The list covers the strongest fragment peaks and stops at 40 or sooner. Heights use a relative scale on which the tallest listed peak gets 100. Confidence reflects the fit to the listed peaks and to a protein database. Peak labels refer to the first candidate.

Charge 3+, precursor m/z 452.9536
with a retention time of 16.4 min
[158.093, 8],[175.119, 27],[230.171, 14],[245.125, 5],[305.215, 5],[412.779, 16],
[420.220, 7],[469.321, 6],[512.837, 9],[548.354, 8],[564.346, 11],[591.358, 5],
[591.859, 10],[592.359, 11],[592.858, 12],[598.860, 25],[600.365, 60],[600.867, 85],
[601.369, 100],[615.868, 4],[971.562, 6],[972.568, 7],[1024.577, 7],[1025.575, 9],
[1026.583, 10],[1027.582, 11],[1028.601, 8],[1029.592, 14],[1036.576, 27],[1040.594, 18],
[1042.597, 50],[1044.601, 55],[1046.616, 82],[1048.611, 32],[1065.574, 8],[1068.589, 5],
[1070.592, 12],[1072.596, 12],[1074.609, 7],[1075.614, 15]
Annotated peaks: 158.093 y1-NH3, 175.119 y1, 245.125 y2-NH3, 305.215 intact tag, 412.779 b2++, 420.220 y4, 469.321 b3++, 512.837 b4++, 548.354 b5++
Proposed peptide: [TMTpro]-SK[TMTpro]ISASR
Match confidence: good, 90%
Modifications: a TMTpro tag on the N-terminus and a TMTpro tag on K2; Elemental formula: C46[13C]14H107N13[15N]4O17; From protein: Troponin I, cardiac muscle (Tnni3, P48787); Species: Mus musculus; Precursor neutral mass: 1355.839 Da; Order not shown by the fragments: S1-K2

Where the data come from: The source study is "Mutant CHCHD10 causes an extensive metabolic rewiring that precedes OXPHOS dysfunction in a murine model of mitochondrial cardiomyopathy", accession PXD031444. Sample source (organism): Mus musculus. Protein cleavage by trypsin. Acquired on Orbitrap Fusion Lumos with HCD.